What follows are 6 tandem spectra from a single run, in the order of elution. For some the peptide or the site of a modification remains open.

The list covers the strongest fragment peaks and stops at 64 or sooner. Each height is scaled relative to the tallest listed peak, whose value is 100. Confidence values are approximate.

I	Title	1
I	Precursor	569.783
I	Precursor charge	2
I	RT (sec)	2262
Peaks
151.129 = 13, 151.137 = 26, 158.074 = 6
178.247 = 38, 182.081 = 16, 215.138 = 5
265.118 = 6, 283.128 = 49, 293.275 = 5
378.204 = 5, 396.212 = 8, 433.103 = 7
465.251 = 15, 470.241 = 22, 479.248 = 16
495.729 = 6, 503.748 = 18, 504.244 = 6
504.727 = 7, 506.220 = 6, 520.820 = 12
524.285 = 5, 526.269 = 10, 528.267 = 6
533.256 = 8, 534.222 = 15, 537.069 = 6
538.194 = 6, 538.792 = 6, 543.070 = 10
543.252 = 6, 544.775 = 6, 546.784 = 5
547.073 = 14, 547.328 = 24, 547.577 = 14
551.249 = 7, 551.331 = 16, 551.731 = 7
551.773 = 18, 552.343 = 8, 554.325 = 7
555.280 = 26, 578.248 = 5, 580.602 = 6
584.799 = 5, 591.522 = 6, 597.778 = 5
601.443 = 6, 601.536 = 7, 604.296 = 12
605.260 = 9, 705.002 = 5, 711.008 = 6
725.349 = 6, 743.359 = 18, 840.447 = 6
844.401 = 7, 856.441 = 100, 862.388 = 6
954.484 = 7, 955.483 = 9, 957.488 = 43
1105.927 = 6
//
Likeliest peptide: SPDEKSVITY (85%)
Backbone bonds with an ion: 5 of 9
Explained peaks: y1+ = 182.081, y2+ = 283.128, y3+ = 396.212, y8+ = 954.484, y9++ = 526.269, b7+ = 743.359, b8+ = 856.441, b9+ = 957.488, b9++ = 479.248, y2-H2O+ = 265.118, y3-H2O+ = 378.204, b7-H2O+ = 725.349, b9-H2O++ = 470.241, y8+ 13C = 955.483

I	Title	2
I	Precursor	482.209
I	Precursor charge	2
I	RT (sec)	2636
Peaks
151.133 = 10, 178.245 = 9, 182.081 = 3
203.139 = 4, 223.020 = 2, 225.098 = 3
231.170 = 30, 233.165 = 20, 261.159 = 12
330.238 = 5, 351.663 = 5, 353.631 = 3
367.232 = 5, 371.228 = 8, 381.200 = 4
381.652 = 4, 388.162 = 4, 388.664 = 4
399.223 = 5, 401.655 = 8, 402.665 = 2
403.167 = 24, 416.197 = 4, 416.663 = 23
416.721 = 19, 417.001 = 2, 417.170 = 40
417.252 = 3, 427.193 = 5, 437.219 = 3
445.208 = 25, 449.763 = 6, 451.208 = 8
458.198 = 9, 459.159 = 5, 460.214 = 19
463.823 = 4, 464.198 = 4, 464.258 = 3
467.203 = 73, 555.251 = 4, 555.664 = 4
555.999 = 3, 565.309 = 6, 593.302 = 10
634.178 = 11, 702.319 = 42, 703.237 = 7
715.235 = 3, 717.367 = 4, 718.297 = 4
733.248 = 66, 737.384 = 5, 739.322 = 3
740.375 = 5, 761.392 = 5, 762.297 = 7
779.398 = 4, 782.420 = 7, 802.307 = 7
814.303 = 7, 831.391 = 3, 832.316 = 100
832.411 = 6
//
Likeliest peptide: none found

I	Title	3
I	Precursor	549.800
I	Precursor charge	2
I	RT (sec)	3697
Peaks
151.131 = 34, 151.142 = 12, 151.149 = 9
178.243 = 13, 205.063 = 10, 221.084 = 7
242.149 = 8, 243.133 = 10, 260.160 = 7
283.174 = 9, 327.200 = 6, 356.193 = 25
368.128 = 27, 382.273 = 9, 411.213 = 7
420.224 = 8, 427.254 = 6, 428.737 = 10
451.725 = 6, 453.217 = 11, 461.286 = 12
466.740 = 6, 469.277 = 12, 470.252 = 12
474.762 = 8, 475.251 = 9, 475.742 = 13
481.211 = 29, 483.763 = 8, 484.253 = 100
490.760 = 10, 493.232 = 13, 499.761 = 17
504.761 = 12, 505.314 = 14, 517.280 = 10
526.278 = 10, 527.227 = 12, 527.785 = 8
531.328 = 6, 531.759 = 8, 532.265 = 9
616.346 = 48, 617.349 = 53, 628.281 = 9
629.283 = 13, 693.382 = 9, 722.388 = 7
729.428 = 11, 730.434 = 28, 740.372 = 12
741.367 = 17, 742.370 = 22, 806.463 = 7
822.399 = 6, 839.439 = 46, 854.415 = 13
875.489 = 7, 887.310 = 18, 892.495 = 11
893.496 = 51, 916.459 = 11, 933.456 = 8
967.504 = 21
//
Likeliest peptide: ILNHFDVQL (55%)
Explained peaks: y2+ = 260.160, b6+ = 740.372, b7+ = 839.439, b7++ = 420.224, b8+ = 967.504, b8++ = 484.253, y2-H2O+ = 242.149, y2-NH3+ = 243.133, y7-H2O+ = 854.415, b8-H2O++ = 475.251, b8-NH3++ = 475.742
Probable co-eluting peptide: GM(+15.99)YIFLHTV/2 at m/z 548.78, with b2+ = 205.063, y3+ = 356.193, b3+ = 368.128, y4+ = 469.277, b4+ = 481.211, y5+ = 616.346, b5+ = 628.281, y6+ = 729.428, b6+ = 741.367, y7+ = 892.495

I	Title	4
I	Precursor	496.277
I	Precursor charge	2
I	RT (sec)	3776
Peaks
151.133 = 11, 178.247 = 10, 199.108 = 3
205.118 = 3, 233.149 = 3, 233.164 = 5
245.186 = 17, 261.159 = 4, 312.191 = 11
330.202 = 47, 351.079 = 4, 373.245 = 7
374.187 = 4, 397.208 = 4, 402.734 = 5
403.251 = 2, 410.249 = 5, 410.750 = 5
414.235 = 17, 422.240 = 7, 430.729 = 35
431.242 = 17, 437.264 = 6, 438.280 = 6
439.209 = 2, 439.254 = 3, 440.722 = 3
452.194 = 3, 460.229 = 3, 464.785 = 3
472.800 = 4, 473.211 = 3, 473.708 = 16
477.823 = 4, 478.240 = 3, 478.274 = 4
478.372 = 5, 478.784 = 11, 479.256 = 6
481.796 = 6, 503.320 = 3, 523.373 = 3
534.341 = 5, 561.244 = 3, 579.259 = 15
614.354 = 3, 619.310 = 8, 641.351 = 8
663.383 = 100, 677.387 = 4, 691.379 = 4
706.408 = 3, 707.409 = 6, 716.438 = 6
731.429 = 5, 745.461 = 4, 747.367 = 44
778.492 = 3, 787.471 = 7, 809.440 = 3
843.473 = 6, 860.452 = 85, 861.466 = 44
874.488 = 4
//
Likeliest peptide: GIDKFGEIL (80%)
Explained peaks: y2+ = 245.186, y6+ = 706.408, b4+ = 414.235, b7+ = 747.367, b7++ = 374.187, b8+ = 860.452, b8++ = 430.729, b4-NH3+ = 397.208, b4-NH3++ = 199.108

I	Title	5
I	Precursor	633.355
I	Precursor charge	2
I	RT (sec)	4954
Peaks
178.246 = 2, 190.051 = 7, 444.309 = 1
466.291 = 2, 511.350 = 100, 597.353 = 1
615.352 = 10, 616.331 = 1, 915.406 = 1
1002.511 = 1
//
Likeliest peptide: no reliable match

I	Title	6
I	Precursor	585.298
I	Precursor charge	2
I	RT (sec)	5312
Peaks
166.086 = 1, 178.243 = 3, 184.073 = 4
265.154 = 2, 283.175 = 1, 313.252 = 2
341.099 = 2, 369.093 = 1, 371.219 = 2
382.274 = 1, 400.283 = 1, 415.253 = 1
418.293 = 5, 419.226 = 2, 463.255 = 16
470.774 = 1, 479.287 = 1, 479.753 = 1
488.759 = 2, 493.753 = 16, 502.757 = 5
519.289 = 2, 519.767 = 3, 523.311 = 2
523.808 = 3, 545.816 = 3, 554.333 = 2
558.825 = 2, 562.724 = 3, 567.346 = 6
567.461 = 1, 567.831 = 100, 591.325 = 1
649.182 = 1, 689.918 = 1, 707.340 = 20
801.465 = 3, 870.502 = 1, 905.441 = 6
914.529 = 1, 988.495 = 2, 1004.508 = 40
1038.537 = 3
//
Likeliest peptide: unidentified

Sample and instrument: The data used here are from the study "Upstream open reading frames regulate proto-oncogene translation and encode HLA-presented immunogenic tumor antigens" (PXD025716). The sample originates from Homo sapiens. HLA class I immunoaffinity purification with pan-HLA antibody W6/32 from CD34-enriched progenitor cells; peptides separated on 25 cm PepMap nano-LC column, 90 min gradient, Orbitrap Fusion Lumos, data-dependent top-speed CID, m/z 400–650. Conditions of this sample: material: CD34-enriched hematopoietic progenitor cells from mobilized blood; clinical group: benign (no hematological malignancy); extract: HLA class I peptides (W6/32 immunoaffinity); method: nano-LC-MS/MS, Orbitrap Fusion Lumos, CID, positive. No digest: the peptides were measured without adding a protease. Tandem mass spectra were obtained by CID.